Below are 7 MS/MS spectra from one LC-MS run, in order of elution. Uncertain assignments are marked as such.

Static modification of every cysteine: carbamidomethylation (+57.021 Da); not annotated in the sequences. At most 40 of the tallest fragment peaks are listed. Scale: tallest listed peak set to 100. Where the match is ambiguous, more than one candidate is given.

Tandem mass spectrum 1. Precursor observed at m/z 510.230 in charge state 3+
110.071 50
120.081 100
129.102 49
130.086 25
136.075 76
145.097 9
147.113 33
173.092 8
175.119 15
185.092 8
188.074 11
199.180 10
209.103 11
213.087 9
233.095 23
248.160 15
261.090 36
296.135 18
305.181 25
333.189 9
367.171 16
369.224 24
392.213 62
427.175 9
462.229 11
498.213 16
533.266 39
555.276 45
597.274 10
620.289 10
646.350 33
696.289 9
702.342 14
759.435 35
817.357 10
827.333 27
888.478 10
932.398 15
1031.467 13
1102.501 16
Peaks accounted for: y1 147.113 | y2 248.160 | y3 305.181 | y4 392.213 | y5 555.276 | y6 702.342 | y8 932.398 | y9 1031.467 | y10 1102.501 | y11++ 620.289 | b4 427.175 | b5 498.213 | b6 597.274 | b8 827.333 | y1-H2O 129.102 | y1-NH3 130.086 | HA internal 209.103 | GTH internal 296.135 | GTHA internal 367.171 | Imm-H 110.071 | Imm-F 120.081 | Imm-Y 136.075
Putative IDs:
- MGTHAVDDFYSGTK, 0.99

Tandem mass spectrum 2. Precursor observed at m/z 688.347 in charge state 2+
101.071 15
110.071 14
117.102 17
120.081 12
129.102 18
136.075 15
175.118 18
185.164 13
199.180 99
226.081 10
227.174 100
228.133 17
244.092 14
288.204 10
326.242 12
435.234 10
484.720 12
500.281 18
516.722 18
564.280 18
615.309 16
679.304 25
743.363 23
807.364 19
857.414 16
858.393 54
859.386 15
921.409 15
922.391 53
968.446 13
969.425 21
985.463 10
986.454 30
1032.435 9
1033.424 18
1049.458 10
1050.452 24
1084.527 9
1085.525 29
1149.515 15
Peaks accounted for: y1 175.118 | y2 288.204 | y3 435.234 | y4 564.280 | y5 679.304 | y6 807.364 | y7 922.391 | y8 1050.452 | y9 1149.515 | b2 227.174 | b3 326.242 | y4-CH4SO 500.281 | y5-CH4SO 615.309 | y6-CH4SO 743.363 | y7-CH4SO 858.393 | y8-CH4SO 986.454 | y8-H2O 1032.435 | y8-NH3 1033.424 | y8-H2O++ 516.722 | y9-CH4SO 1085.525 | a2 199.180 | VQ internal 228.133 | QN[Deamidated] internal 244.092 | Imm-Q 101.071
Putative IDs:
- LLVQN[Deamidated]QDEM[Oxidation]LR, 0.90
- LLVQ[Deamidated]NQDEM[Oxidation]LR, 0.05
These differ only in where the modification sits.

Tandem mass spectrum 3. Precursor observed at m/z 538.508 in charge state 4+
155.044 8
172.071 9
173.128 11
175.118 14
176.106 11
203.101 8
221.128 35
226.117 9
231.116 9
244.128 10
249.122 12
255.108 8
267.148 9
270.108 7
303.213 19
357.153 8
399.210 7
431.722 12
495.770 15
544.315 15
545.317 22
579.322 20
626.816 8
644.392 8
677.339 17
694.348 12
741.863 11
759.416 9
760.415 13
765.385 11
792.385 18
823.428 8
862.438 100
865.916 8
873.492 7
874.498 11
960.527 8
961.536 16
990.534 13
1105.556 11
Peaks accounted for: y1 175.118 | y2 303.213 | y4 579.322 | y5 694.348 | y6 765.385 | y7 862.438 | y7++ 431.722 | y8 990.534 | y8++ 495.770 | y9 1105.556 | y10++ 626.816 | y11++ 677.339 | y12++ 741.863 | y13++ 792.385 | y14++ 865.916 | b2 172.071 | b2-NH3 155.044 | b3-H2O 255.108 | TF-CO internal 221.128 | DK internal 244.128 | TF internal 249.122
Putative IDs:
- GNTFFTETFDKPADFEKR selected as M+1, 0.99

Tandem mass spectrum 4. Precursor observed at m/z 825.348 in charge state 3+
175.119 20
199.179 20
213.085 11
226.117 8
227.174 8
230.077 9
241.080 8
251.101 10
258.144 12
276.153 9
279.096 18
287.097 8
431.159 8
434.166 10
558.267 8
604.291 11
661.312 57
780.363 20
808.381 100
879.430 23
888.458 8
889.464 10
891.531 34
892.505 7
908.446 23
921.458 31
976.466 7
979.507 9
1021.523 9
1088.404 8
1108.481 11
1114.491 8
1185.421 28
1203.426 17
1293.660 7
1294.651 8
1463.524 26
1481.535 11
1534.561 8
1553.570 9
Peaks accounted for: y2 276.153 | y5 604.291 | y6 661.312 | y7 808.381 | y8 921.458 | b9 1088.404 | b10 1203.426 | b12 1481.535 | y2-H2O 258.144 | b2-H2O 241.080 | b10-H2O 1185.421 | b12-H2O 1463.524 | b13-H2O 1534.561 | DN internal 230.077 | DY-CO internal 251.101 | DY internal 279.096 | GND internal 287.097 | FGND internal 434.166
Putative IDs:
- EEDNDERAEDYDALFGNDVEK selected as M+1, 0.90

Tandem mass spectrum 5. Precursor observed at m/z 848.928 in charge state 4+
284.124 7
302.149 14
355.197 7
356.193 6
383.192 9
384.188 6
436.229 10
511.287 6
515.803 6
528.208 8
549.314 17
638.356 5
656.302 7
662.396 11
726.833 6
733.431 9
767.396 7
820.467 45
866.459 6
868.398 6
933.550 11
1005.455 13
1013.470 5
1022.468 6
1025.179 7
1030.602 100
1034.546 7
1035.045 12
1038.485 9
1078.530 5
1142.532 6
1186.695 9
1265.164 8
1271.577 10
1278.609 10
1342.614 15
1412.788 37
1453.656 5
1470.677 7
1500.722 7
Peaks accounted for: y4 436.229 | y5 549.314 | y6 662.396 | y7 733.431 | y8 820.467 | y9 933.550 | y10 1030.602 | y10++ 515.803 | y12 1186.695 | y14 1412.788 | y19++ 1034.546 | y23++ 1265.164 | b3-H2O 302.149 | PEG internal 284.124 | EKP internal 355.197 | PEGV internal 383.192 | PASQ internal 384.188 | PDWE internal 528.208 | PDWEK internal 656.302 | y19++ iso1 1035.045
Putative IDs:
- FTAPASQCPNIHPDWEKPEGVPISAIIFGGR selected as M+1, 0.85
- anything else, 0.15

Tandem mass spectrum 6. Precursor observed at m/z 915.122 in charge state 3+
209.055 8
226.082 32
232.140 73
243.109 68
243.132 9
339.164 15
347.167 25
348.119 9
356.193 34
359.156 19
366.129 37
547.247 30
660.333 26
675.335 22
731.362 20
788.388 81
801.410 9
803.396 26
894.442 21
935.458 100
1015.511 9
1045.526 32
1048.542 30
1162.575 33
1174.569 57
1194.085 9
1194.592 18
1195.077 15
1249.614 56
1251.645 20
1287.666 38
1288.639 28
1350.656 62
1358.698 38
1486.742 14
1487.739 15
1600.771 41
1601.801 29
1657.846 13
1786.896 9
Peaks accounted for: y5 675.335 | y6 803.396 | y8 1045.526 | y9 1174.569 | y10 1287.666 | y11 1358.698 | y12 1486.742 | y13 1600.771 | y15 1786.896 | y20++ 1194.085 | b2 243.109 | b3 356.193 | b2-NH3 226.082 | b3-NH3 339.164 | TQE internal 359.156 | y20++ iso1 1194.592 | y12 iso1 1487.739
Putative IDs:
- NQLTQELESVNQALEEIQNEKER selected as M+1, 0.55
- NQLTQELESVN[Deamidated]QALEEIQNEKER, 0.35
- NQLTQELESVNQ[Deamidated]ALEEIQNEKER, 0.10
Either deamidation, or the instrument picked a heavier isotope.

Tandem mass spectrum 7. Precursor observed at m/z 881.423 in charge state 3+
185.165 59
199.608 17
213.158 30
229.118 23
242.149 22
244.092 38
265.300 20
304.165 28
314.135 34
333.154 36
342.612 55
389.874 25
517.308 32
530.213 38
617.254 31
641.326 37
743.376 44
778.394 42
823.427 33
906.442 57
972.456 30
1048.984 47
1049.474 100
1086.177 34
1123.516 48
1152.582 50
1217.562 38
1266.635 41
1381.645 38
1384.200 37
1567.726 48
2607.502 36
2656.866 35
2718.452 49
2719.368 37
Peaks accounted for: y5 641.326 | y6 778.394 | y7 906.442 | y9 1152.582 | y10 1266.635 | y11 1381.645 | y13 1567.726 | y18++ 1048.984 | b2 213.158 | a2 185.165 | PTD internal 314.135 | QGF internal 333.154
Putative IDs:
- VLQGFPTDTDSVDNFVQHMVTYK selected as M+1, 0.85
- anything else, 0.15

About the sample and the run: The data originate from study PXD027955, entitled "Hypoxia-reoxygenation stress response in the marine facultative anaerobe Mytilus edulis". Organism of origin: Mytilus edulis. Sample details: material: digestive gland mitochondria; extract: phosphoprotein enrichment; treatment: normoxic control. The peptides come from proteins digested with trypsin. Mass spectrometer: Q Exactive.